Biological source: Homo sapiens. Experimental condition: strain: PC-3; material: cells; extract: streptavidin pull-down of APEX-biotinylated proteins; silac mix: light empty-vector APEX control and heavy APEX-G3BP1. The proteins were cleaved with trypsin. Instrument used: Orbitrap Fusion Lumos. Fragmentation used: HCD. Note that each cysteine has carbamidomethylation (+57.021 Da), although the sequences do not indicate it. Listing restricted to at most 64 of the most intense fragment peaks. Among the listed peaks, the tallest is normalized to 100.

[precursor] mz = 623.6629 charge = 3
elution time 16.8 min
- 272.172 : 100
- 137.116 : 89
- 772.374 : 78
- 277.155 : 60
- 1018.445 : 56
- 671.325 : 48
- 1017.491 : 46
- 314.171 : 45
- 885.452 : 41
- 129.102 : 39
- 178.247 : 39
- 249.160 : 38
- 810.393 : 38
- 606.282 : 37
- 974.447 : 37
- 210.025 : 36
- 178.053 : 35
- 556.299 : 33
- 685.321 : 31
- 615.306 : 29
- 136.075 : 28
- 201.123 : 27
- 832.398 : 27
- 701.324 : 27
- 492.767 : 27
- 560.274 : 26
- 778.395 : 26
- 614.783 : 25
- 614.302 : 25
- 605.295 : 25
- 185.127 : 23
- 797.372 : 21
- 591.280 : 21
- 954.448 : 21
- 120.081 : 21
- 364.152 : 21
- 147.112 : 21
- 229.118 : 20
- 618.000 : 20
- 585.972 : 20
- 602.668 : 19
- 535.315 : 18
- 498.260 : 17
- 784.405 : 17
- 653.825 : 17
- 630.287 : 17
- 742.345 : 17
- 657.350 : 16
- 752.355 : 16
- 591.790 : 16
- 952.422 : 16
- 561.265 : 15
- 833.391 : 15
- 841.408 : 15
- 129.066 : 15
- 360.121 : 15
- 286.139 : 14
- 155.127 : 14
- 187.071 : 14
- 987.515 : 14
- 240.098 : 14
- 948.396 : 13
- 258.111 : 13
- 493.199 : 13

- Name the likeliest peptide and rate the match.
  * LK[Label:13C(6)15N(2)]NK[Label:13C(6)15N(2)]HEAM[Oxidation]ITDLEER[Label:13C(6)15N(4)] | fairly confident

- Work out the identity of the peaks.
  772.374 is y6, 671.325 is y5, 314.171 is y2, 885.452 is y7, 810.393 is y13++, 556.299 is y4, 685.321 is y11++, 492.767 is b8++, 778.395 is y13-CH4SO++, 185.127 is y1, 585.972 is y14+++, 657.350 is b11++